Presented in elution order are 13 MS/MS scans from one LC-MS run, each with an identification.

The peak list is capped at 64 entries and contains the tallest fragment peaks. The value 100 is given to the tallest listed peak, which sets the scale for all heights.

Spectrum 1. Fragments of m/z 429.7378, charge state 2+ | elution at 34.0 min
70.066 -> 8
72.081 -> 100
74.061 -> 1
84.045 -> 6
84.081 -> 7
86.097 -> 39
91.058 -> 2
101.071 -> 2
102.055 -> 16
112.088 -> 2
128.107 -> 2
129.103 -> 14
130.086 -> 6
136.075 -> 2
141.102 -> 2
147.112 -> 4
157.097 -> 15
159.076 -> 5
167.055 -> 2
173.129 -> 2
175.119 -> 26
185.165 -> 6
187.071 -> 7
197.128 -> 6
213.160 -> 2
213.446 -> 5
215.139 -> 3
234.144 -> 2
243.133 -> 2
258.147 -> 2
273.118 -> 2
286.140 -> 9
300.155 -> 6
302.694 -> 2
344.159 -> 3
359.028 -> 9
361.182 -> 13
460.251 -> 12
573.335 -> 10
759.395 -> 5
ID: VGELVADR (99%)
Neutral mass: 857.461 Da
Fragment annotation: 175.12 y1, 361.18 y3, 460.25 y4, 573.34 y5, 759.40 y7, 157.10 b2, 286.14 b3, 273.12 y2-NH3, 344.16 y3-NH3, 129.10 a2, 258.15 a3, 159.08 internal GE-CO, 185.17 internal LV-CO, 187.07 internal GE, 213.16 internal LV, 215.14 internal EL-CO, 243.13 internal EL, 300.16 internal GEL, 72.08 imm V, 84.05 imm E-H2O, 86.10 imm L/I, 102.06 imm E, 112.09 imm R-NH3

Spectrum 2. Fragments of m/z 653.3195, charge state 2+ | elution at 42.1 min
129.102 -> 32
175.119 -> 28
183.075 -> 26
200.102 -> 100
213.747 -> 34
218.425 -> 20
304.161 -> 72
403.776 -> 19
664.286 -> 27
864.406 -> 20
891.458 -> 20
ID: AQIESLASSDER (90%)
Neutral mass: 1304.624 Da
Fragment annotation: 175.12 y1, 304.16 y2, 664.29 y6, 864.41 y8, 200.10 b2, 183.08 b2-NH3

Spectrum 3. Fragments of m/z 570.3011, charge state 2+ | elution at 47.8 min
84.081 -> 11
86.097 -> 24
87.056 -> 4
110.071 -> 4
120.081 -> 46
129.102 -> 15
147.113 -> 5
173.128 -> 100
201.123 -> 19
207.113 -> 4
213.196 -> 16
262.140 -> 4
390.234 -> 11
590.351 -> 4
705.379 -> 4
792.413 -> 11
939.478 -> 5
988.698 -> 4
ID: SIFSDSIKDK (95%); or SIYADSIKDK (5%)
Neutral mass: 1138.588 Da
Fragment annotation for the leading candidate: 147.11 y1, 262.14 y2, 390.23 y3, 590.35 y5, 705.38 y6, 792.41 y7, 939.48 y8, 201.12 b2, 129.10 y1-H2O, 173.13 a2, 84.08 imm K-NH3, 86.10 imm L/I, 120.08 imm F

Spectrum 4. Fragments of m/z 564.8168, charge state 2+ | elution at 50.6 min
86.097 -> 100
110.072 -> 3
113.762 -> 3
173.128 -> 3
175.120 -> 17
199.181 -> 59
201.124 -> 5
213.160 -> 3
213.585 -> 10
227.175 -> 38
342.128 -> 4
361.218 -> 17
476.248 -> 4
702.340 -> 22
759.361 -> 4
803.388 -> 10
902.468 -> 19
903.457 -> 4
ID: IIVTPEDSVR (99%)
Neutral mass: 1127.619 Da
Fragment annotation: 175.12 y1, 361.22 y3, 476.25 y4, 702.34 y6, 803.39 y7, 902.47 y8, 227.18 b2, 199.18 a2, 173.13 internal VT-CO, 201.12 internal VT, 213.16 internal IV, 342.13 internal PED, 86.10 imm L/I

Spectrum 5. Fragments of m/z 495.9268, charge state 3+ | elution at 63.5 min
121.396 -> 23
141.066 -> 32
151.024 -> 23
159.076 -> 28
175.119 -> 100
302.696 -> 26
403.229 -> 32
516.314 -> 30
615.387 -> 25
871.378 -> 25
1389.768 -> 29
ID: ADAEREAQVLLDR (90%)
Neutral mass: 1484.759 Da
Fragment annotation: 175.12 y1, 403.23 y3, 516.31 y4, 615.39 y5, 871.38 b8, 159.08 a2

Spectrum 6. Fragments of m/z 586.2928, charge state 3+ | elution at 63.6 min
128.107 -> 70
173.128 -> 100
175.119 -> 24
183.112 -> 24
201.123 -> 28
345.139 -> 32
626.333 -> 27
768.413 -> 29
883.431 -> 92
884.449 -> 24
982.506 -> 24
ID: VTVSDAAMVDAATAAHAR (90%)
Neutral mass: 1755.857 Da
Fragment annotation: 175.12 y1, 626.33 y6, 768.41 y8, 883.43 y9, 982.51 y10, 201.12 b2, 183.11 b2-H2O, 173.13 a2, 345.14 internal SDAA

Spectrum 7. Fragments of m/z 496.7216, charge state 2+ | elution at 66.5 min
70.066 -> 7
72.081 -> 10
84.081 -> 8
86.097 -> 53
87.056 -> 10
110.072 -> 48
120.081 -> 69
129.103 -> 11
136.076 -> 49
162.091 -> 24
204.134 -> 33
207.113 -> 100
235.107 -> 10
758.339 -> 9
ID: SFYDFEGK (90%)
Neutral mass: 991.429 Da
Fragment annotation: 204.13 y2, 758.34 y6, 235.11 b2, 129.10 y1-H2O, 207.11 a2, 84.08 imm K-NH3, 120.08 imm F, 136.08 imm Y

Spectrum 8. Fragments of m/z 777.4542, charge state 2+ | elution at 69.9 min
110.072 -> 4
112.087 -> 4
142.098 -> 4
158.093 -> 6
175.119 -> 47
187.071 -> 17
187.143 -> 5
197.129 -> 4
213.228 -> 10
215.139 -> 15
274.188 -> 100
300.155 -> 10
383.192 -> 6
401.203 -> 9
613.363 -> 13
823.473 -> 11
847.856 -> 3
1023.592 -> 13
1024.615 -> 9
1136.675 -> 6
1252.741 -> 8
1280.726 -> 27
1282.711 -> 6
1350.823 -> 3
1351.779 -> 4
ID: GELTLTVARPIEVR (90%)
Neutral mass: 1552.894 Da
Fragment annotation: 175.12 y1, 274.19 y2, 613.36 y5, 187.07 b2, 300.16 b3, 401.20 b4, 1280.73 b12, 158.09 y1-NH3, 823.47 y7-NH3, 1023.59 y9-NH3, 1136.68 y10-NH3, 383.19 b4-H2O, 187.14 internal LT-CO, 197.13 internal LT-H2O, 215.14 internal LT, 112.09 imm R-NH3

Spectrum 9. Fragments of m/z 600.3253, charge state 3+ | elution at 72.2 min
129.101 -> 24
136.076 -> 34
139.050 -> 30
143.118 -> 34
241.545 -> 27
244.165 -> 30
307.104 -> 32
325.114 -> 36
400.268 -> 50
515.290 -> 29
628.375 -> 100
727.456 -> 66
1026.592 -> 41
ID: QGSSAGLTAADLVLDRPK (90%)
Neutral mass: 1797.954 Da
Fragment annotation: 244.17 y2, 400.27 y3, 515.29 y4, 628.38 y5, 727.46 y6, 1026.59 y9, 129.10 y1-H2O

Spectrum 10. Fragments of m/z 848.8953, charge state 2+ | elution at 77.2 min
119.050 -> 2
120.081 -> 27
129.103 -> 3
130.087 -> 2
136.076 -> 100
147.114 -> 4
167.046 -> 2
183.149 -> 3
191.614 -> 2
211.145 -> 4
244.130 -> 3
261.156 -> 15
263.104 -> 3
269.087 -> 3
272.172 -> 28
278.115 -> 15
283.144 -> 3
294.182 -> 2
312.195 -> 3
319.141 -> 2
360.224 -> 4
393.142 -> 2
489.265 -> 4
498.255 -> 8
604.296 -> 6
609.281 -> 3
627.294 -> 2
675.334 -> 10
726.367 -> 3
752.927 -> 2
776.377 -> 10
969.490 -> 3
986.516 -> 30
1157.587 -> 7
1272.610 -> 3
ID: GGYFDGNPLTADEVNK (99%)
Neutral mass: 1695.776 Da
Fragment annotation: 147.11 y1, 261.16 y2, 360.22 y3, 489.27 y4, 604.30 y5, 675.33 y6, 776.38 y7, 986.52 y9, 1157.59 y11, 1272.61 y12, 278.12 b3, 129.10 y1-H2O, 130.09 y1-NH3, 244.13 y2-NH3, 969.49 y9-NH3, 183.15 internal PL-CO, 211.15 internal PL, 263.10 internal FD, 294.18 internal PLT-H2O, 312.20 internal PLT, 498.26 internal PLTAD, 120.08 imm F, 136.08 imm Y

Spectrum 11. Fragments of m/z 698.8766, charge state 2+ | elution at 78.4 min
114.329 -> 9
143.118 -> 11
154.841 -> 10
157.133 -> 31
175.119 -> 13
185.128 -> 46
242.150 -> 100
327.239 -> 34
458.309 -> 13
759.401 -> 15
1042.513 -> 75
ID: LAGLPADADDAVLR (90%)
Neutral mass: 1395.739 Da
Fragment annotation: 175.12 y1, 458.31 y4, 759.40 y7, 1042.51 y10, 185.13 b2, 242.15 b3, 157.13 a2

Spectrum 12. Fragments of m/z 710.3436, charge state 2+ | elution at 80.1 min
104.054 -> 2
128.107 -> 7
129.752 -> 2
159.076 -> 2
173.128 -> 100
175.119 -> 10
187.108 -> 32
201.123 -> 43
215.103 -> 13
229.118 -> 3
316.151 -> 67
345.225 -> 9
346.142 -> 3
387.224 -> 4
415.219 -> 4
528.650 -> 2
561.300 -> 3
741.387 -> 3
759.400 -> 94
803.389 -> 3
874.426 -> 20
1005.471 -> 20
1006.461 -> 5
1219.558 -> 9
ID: SIDVMDPTSELGR (99%)
Neutral mass: 1418.673 Da
Fragment annotation: 175.12 y1, 345.23 y3, 561.30 y5, 759.40 y7, 874.43 y8, 1005.47 y9, 1219.56 y11, 201.12 b2, 316.15 b3, 415.22 b4, 741.39 y7-H2O, 173.13 a2, 387.22 a4, 187.11 internal DV-CO, 215.10 internal DV, 229.12 internal ID, 346.14 internal DVM, 104.05 imm M

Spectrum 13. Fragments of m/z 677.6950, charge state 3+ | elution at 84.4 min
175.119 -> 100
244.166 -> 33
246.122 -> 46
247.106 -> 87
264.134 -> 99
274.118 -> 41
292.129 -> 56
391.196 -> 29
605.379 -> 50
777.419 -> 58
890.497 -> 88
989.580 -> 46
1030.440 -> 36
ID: QYVPTTASGHVIGDGILFR (90%)
Neutral mass: 2030.063 Da
Fragment annotation: 175.12 y1, 605.38 y5, 777.42 y7, 890.50 y8, 989.58 y9, 292.13 b2, 391.20 b3, 274.12 b2-H2O, 264.13 a2

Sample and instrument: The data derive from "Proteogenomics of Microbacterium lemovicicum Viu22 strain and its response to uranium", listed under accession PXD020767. The sample comes from Microbacterium sp. LEw-1055. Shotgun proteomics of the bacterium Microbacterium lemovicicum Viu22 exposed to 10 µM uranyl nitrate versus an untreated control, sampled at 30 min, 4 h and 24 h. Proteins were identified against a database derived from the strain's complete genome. Experimental condition: strain: Viu22. Digestion protease: trypsin. Spectra were acquired on Q Exactive HF.